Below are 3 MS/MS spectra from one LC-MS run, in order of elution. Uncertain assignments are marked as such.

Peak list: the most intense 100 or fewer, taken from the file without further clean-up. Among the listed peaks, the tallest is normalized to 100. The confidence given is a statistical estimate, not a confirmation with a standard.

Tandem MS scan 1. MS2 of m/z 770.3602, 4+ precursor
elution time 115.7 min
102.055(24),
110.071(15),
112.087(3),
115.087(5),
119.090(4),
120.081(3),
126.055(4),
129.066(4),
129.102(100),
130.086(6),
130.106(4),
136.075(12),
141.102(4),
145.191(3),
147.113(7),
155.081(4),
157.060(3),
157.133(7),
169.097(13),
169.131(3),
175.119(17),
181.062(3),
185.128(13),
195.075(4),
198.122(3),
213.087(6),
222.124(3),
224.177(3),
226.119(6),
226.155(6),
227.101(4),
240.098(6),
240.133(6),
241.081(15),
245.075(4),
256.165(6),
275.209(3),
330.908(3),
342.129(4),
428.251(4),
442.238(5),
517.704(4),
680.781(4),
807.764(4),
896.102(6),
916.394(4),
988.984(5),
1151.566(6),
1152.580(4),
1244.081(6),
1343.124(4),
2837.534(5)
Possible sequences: no confident match

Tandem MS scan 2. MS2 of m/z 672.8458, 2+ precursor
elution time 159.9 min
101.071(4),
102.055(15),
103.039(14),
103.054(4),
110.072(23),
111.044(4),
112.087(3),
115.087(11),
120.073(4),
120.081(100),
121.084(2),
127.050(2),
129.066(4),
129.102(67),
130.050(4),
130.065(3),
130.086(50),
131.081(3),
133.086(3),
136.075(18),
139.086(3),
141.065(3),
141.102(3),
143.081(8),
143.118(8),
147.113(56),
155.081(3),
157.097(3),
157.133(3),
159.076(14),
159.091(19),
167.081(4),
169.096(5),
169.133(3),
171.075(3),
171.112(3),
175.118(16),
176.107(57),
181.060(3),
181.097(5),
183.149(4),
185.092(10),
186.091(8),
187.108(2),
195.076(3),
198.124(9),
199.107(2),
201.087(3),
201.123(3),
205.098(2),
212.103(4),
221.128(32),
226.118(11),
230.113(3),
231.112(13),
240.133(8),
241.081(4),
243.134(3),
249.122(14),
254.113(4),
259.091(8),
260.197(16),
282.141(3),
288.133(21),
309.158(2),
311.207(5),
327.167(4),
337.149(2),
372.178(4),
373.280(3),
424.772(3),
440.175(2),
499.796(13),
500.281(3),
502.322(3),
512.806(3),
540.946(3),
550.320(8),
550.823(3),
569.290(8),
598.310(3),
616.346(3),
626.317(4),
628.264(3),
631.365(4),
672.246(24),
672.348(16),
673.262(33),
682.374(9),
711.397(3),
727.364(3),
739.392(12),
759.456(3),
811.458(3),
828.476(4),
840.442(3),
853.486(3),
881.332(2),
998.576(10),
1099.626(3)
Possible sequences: {"FTGLS[Phospho]KEELLK": "99%"}
Molecular formula: C58H98N13O21P
Precursor error: +2.4 ppm
Explained intensity: 46%
Cleavages seen: 7 of 10
From protein: Amino acid transporter heavy chain SLC3A2 (SLC3A2, P08195)
Peak assignments: 102.06 (Imm-E), 120.08 (Imm-F), 121.08 (Imm-F 13C), 129.10 (y1-H2O), 130.09 (y1-NH3), 147.11 (y1), 221.13 (a2), 231.11 (b2-H2O), 249.12 (b2), 260.20 (y2), 288.13 (b3-H2O), 372.18 (internal EEL), 373.28 (y3), 499.80 (y9-H3PO4(2+)), 502.32 (y4), 550.32 (y10-H3PO4(2+)), 550.82 (y10-H3PO4(2+) 13C), 616.35 (b6-H3PO4), 631.37 (y5), 759.46 (y6), 828.48 (y7-H3PO4), 998.58 (y9-H3PO4), 1099.63 (y10-H3PO4)

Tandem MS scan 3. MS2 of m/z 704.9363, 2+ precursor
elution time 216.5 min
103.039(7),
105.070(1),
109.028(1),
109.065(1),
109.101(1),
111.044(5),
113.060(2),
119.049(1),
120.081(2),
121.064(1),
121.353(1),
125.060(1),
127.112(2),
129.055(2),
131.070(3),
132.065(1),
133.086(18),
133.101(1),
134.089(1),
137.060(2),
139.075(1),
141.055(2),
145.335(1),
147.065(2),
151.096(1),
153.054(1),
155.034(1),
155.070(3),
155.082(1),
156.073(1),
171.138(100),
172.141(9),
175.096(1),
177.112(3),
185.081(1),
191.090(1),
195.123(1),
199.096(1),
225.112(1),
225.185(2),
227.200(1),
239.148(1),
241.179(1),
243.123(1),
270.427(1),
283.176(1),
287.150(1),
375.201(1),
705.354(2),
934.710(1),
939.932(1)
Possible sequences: not identified

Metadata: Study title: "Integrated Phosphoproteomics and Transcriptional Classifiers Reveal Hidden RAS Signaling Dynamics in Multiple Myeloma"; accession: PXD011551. This one is from Homo sapiens. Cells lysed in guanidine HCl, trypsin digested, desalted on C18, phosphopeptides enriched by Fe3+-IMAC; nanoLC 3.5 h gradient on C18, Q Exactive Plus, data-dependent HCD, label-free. Sample details: health: multiple myeloma; strain: MM.1S; extract: phosphopeptide enrichment (Fe3+-IMAC). Protease used: trypsin. Spectra were recorded on Q Exactive Plus using HCD fragmentation.